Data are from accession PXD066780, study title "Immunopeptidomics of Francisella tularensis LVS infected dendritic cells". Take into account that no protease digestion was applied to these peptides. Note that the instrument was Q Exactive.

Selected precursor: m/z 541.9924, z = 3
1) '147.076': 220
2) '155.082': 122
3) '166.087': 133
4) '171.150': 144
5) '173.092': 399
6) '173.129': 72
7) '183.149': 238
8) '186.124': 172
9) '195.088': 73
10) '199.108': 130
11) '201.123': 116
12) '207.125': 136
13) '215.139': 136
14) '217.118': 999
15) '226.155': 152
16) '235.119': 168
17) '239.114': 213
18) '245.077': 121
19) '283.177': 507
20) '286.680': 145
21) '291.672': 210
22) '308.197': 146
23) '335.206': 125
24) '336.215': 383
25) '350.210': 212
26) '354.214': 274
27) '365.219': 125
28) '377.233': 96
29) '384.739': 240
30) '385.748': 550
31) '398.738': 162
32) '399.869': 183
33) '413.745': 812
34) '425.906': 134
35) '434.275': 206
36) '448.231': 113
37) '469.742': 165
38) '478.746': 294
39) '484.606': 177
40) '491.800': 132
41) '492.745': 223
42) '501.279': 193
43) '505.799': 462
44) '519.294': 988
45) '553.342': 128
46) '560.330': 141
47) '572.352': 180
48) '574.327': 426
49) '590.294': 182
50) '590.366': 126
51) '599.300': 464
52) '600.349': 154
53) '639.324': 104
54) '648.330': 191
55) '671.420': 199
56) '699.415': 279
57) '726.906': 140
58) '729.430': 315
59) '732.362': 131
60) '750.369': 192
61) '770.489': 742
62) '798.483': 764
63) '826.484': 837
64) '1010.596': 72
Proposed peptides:
- RESKVVVPPLPGKAF	99%
Chemical formula: C76H126N20O19
Monoisotopic mass: 1622.9508 Da
Bond coverage: 8 of 14
Source protein: Sorting nexin-3 (Snx3, O70492)
Order taken from the database: R1-K4, P9-L10, P11-G12, K13-A14
Assignments: 166.087 y1, 283.177 internal PGK, 291.672 b5-H2O++, 308.197 internal PPL, 350.210 b6++, 354.214 internal PGKA, 365.219 y3, 413.745 y8++, 501.279 b4, 519.294 y5, 553.342 b10++, 572.352 a5, 590.366 internal PPLPGK, 600.349 b5, 671.420 a6, 699.415 b6, 729.430 y7, 770.489 a7, 798.483 b7, 826.484 y8